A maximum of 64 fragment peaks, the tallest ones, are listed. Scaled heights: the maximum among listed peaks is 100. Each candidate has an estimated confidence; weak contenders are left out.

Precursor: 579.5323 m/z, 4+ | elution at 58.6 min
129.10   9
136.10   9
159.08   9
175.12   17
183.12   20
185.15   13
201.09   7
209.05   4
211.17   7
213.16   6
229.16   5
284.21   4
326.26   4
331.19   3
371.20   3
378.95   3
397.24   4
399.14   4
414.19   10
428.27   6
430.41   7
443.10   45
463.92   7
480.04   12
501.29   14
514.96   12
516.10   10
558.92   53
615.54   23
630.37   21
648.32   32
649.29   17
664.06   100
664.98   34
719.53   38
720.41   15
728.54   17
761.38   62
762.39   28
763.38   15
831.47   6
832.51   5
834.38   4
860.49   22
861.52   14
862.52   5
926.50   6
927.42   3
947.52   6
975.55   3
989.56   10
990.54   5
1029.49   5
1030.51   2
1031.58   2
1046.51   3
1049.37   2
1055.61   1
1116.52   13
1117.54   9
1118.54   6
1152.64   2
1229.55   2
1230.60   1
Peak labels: 136.10 = Imm-Y | 159.08 = Imm-W | 175.12 = y1 | 414.19 = b3 | 443.10 = y11(3+) | 463.92 = y7(2+) | 501.29 = b4 | 558.92 = y9(2+) | 615.54 = y10(2+) | 630.37 = b5-H2O | 648.32 = b5 | 649.29 = b5 13C | 664.06 = y11(2+) | 719.53 = y12-H2O(2+) | 728.54 = y12(2+) | 761.38 = b6 | 762.39 = b6 13C | 834.38 = y14(2+) | 860.49 = b7 | 861.52 = b7 13C | 926.50 = y7 | 927.42 = y7 13C | 989.56 = b8 | 990.54 = b8 13C | 1029.49 = y8 | 1030.51 = y8 13C | 1116.52 = y9 | 1117.54 = y9 13C | 1229.55 = y10 | 1230.60 = y10 13C
Putative IDs:
  [+42.0106]-AYHSFLVEPISCHAWNKDR (99%)
Precursor error: +2.1 ppm | Cleavages seen: 11 of 18 | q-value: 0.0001 | Order not fixed by the main ion series: A1-H3, H13-D18

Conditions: The sample was taken from Mus musculus. Sample details: strain: TX1072 female embryonic stem cell line or derived clone; material: embryonic stem cell nuclear extract; extract: anti-FLAG immunoprecipitation, on-bead digest. Proteins were cut into peptides with trypsin. Measured on Orbitrap Fusion (HCD). MS2 resolution: low (0.5 m/z tolerance).